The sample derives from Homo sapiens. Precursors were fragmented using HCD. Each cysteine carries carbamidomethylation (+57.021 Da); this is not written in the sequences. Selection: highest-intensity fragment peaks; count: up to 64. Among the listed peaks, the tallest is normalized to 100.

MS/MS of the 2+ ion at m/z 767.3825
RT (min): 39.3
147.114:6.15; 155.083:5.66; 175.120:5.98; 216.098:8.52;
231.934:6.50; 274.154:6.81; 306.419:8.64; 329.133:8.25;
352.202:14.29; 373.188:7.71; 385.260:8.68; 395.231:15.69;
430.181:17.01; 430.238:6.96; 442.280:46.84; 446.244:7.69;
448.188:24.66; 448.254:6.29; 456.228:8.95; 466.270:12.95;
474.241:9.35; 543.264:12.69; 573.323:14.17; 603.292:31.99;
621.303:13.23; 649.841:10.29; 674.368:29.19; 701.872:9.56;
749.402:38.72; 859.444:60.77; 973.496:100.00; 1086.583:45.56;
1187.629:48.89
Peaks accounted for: 175.120 y1, 385.260 y3, 442.280 y4, 573.323 y5, 674.368 y6, 859.444 y8, 973.496 y9, 1086.583 y10, 1187.629 y11, 701.872 y13^2+, 448.188 b4, 649.841 y12-NH3^2+, 329.133 b3-H2O, 430.181 b4-H2O, 543.264 b5-H2O, 155.083 internal GP, 216.098 internal SQ
Call: MSQTLNGQTMGPLR (secure)
PTMs: none | Error: +4.2 ppm | From protein: Mastermind-like protein 2 (MAML2, Q8IZL2) | Protein positions: 1032-1045 | Organism: Homo sapiens | Order not fixed by the main ion series: S2-Q3, G7-Q8, P12-L13